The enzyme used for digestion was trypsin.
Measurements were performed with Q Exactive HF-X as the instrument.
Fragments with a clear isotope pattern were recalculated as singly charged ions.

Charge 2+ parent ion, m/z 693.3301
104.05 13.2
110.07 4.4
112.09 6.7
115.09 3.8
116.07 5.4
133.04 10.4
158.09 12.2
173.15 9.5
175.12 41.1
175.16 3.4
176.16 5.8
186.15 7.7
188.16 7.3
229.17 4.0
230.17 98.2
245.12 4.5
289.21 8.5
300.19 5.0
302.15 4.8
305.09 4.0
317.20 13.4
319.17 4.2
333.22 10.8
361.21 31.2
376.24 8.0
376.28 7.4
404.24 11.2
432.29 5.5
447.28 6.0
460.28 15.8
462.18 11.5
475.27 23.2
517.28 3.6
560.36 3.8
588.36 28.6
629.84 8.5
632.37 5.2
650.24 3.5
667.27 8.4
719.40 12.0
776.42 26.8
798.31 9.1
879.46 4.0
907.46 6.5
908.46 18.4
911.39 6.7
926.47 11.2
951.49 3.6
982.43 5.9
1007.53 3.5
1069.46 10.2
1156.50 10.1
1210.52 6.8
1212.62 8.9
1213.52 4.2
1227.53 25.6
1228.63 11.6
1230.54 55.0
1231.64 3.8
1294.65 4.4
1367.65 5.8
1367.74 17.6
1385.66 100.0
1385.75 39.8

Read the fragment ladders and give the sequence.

Since the precursor at m/z 693.3301 has charge 2+, its neutral mass is 1384.646 Da.

Here is the y series, read from the C-terminus and starting from water plus a proton (19.018):
y1 175.12: +156.10 = R
y3 319.17: +144.05 = a gap, perhaps G + S
y? 667.27: +348.10 = unidentified residues
y? 798.31: +131.04 = M
y? 911.39: +113.08 = L/I
y? 982.43: +71.04 = A
y? 1069.46: +87.03 = S
Gap between the last y ion and the whole peptide (MH+): 316.19 = S with the terminal +229.16

b series, N-terminal end first, starting from the mass of a proton (1.007):
b1 317.20: +316.19 = S with the terminal +229.16
b2 404.24: +87.04 = S
b3 475.27: +71.03 = A
b4 588.36: +113.09 = L/I
b5 719.40: +131.04 = M
b6 776.42: +57.02 = G
b7 907.46: +131.04 = M

Joining the ladders at b 907.46 and y 319.17: 160.03 = C(+57.02)

So far the sequence reads [TMT6plex]-SSALMGMC[Carbamidomethyl][144.05]R, with masses in place of the unread parts. Each L may be isoleucine.

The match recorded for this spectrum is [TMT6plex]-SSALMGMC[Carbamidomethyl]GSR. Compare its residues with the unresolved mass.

GS accounts for the 144.05 gap (calc. 144.053).
The peptide's calculated mass is 1384.646 Da.

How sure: 99%
Annotation: y_1 (175.12) | y_3 (319.17) | y_6 (667.27) | y_7 (798.31) | y_8 (911.39) | y_9 (982.43) | y_10 (1069.46) | b_1 (317.20) | b_2 (404.24) | b_3 (475.27) | b_4 (588.36) | b_5 (719.40) | b_6 (776.42) | b_7 (907.46) | y_1-NH3 (158.09) | y_2-NH3 (245.12) | y_3-NH3 (302.15) | y_4-NH3 (462.18) | y_6-NH3 (650.24) | a_1 (289.21) | a_2 (376.24) | a_3 (447.28) | a_4 (560.36) | a_7 (879.46) | precursor (1385.66) | internal C[Carbamidomethyl]GS (305.09) | imm M (104.05) | imm R-NH3 (112.09) | imm C(cam) (133.04) | intact tag (230.17)